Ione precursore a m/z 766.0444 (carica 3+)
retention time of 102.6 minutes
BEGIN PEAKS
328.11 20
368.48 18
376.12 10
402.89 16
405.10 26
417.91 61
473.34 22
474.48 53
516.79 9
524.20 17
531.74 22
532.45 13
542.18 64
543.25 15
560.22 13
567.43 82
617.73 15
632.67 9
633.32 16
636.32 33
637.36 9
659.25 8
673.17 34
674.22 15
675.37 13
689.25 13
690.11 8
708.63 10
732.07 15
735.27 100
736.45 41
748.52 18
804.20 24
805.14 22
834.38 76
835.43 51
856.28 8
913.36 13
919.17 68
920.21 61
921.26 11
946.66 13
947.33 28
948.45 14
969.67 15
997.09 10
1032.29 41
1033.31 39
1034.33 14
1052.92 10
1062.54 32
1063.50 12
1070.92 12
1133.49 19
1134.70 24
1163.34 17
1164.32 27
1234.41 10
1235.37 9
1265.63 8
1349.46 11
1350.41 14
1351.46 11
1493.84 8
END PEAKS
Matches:
- [TMT6plex]-TGTFVVIDAMLDMMHTER (90%)
Modifications: a TMT 6/10/11-plex tag on the N-terminus | Formula: C96[13C]4H163N24[15N]O30S3 | Source protein: Receptor-type tyrosine-protein phosphatase alpha (PTPRA, P18433) | Organism: Homo sapiens
Labelled peaks: 405.10 y3 | 542.18 y4 | 673.17 y5 | 804.20 y6 | 919.17 y7 | 1032.29 y8 | 516.79 y8^2 | 1163.34 y9 | 1234.41 y10 | 617.73 y10^2 | 1349.46 y11 | 732.07 y12^2 | 636.32 b4 | 735.27 b5 | 834.38 b6 | 947.33 b7 | 1062.54 b8 | 1133.49 b9 | 567.43 b9^2 | 632.67 b10^2 | 689.25 b11^2 | 997.09 b16^2 | 524.20 y4-H2O | 543.25 y4 M+1 | 637.36 b4 M+1 | 674.22 y5 M+1 | 736.45 b5 M+1 | 835.43 b6 M+1 | 948.45 b7 M+1 | 1063.50 b8 M+1 | 1235.37 y10 M+1

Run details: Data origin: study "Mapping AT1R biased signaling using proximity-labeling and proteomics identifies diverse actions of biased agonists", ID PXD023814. The sample analysed here came from Homo sapiens. The sample: material: cells (streptavidin-enriched proximity-labeled proteins); genotype: doxycycline-inducible AT1R-APEX overexpression; extract: biotin-streptavidin enrichment; method: TMT multiplexed labeling, Orbitrap. Proteolysis: trypsin. The technique used to fragment the peptides was CID. Fragments were measured at unit resolution, so match them within 0.5 m/z.